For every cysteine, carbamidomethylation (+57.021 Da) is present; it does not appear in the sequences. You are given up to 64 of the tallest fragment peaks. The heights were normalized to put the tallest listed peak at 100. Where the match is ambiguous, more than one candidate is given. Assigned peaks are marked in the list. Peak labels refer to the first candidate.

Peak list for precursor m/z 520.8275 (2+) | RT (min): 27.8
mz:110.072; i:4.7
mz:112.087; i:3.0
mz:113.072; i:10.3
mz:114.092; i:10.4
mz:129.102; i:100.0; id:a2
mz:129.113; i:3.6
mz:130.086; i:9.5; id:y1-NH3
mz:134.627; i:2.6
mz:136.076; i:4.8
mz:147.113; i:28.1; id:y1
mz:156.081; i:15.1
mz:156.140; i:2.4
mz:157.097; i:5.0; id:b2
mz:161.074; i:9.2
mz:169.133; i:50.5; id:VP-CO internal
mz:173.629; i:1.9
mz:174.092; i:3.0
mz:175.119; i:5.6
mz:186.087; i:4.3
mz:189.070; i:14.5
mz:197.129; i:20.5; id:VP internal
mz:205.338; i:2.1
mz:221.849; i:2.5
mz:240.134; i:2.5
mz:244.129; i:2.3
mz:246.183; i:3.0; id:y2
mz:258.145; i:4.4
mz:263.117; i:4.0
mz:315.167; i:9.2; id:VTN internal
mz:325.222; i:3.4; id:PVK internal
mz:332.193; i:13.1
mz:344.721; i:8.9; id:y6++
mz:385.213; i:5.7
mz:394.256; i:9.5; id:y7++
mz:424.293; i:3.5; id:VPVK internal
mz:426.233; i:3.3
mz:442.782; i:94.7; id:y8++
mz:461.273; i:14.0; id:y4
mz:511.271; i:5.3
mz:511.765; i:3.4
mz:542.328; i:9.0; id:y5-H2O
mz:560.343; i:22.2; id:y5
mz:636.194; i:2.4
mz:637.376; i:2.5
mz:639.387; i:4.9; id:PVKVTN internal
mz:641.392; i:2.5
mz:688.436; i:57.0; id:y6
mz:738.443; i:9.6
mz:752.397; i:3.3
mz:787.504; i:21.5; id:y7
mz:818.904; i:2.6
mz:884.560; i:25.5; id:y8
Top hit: GVPVKVTNVK (secure)
PTMs: none; Molecular formula: C47H85N13O13; Theoretical neutral mass: 1039.6390 Da; Precursor mass error: +1.4 ppm; Intensity explained: 75%; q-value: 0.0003; Source protein: Argininosuccinate synthase (ASS1, P00966); Taxon: Homo sapiens; Precursor neutral mass: 1039.640 Da; Stretches of unproven order: G1-V2, T7-N8

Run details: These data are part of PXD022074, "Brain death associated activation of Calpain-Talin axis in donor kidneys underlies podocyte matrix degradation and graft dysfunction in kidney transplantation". The sample under study is from Homo sapiens. The sample: run type: fraction series; material: kidney cortex biopsy, pooled; fraction: gel slice 15. The digestion used trypsin. Note that the instrument was Q Exactive HF.